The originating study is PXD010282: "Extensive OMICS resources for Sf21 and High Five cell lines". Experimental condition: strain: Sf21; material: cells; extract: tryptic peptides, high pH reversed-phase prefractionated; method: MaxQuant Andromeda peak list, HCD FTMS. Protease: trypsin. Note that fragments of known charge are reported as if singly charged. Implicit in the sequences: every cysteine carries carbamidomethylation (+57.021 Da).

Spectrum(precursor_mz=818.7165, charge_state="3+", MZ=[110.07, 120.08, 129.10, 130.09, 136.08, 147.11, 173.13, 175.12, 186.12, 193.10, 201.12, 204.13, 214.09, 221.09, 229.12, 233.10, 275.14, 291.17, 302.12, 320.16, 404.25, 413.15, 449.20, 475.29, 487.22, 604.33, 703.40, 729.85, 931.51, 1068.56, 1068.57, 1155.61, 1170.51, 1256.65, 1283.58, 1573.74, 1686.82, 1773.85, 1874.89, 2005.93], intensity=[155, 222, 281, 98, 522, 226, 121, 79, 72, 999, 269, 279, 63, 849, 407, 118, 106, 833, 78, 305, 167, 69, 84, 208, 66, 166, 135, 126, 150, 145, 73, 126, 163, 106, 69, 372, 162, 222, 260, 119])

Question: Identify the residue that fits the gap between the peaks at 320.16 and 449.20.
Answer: Gap: 129.04 | Match: glutamate (E) | Residue mass: 129.04

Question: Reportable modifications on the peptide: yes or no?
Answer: Negative.

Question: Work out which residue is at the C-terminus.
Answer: The residue is lysine (K).

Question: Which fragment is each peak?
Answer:
- y1 +K, 147.11
- y2 +G, 204.13
- y3 +S, 291.17
- y4 +I, 404.25
- y5 +A, 475.29
- y6 +E, 604.33
- y7 +V, 703.40
- y9 +DI, 931.51
- y10 +H, 1068.57
- y11 +S, 1155.61
- y12 +T, 1256.65
- y14++ +SD, 729.85
- y15 +D, 1573.74
- y16 +I, 1686.82
- y17 +S, 1773.85
- y18 +T, 1874.89
- y19 +M, 2005.93
- b2 +GY, 221.09
- b3 +V, 320.16
- b4 +E, 449.20
- y1-H2O, 129.10
- y1-NH3, 130.09
- y2-H2O, 186.12
- a2, 193.10
- int. SI-CO, 173.13
- int. SI, 201.12
- int. VE, 229.12
- int. MT, 233.10
- immonium H, 110.07
- immonium Y, 136.08

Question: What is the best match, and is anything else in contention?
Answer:
1. GYVEMTSIDSDTSHDIVEAISGK	very strong

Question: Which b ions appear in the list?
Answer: b2, b3 and b4.

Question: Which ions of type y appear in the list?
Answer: y1, y2, y3, y4, y5, y6, y7, y9, y10, y11, y12, y14, y15, y16, y17, y18 and y19.